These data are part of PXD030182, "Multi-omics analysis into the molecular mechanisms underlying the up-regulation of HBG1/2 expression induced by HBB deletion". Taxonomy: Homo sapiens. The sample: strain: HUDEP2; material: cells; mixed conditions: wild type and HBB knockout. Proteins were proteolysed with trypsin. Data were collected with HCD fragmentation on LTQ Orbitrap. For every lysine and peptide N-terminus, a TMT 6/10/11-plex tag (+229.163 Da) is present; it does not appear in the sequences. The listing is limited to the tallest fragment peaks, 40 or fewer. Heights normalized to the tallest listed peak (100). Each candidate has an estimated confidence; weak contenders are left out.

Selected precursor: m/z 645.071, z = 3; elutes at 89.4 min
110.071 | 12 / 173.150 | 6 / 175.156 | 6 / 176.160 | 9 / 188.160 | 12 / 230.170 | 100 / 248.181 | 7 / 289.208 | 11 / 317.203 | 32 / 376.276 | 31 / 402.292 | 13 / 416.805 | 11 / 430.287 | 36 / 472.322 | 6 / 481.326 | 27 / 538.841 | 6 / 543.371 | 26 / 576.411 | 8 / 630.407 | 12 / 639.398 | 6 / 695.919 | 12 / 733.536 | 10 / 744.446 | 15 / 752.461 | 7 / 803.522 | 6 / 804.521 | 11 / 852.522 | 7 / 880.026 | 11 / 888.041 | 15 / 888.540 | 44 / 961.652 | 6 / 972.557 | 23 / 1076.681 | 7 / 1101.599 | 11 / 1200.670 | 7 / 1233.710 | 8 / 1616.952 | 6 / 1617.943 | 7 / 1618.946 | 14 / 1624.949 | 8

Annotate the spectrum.
y1 376.28
y2 733.54
y3²⁺ 416.81
y4 961.65
y4²⁺ 481.33
y5 1076.68
y5²⁺ 538.84
y8²⁺ 695.92
y9²⁺ 752.46
b1 317.20
b2 430.29
b3 543.37
b4 630.41
b5 744.45
b7 972.56
b8 1101.60
b9 1200.67
y4-H2O²⁺ 472.32
a1 289.21
a2 402.29
precursor-NH3³⁺ 639.40
cleaved tag 230.17

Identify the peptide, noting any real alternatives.
SLLSNLDEVKK
Confidence: very strong

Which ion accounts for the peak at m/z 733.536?
The peak at m/z 733.536 is assigned to y2, which represents the last 2 residues (KK), charge 1+.

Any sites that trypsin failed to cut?
1, C-terminal to K10.

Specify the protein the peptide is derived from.
Programmed cell death 6-interacting protein (PDCD6IP, Q8WUM4), residues 554 to 564.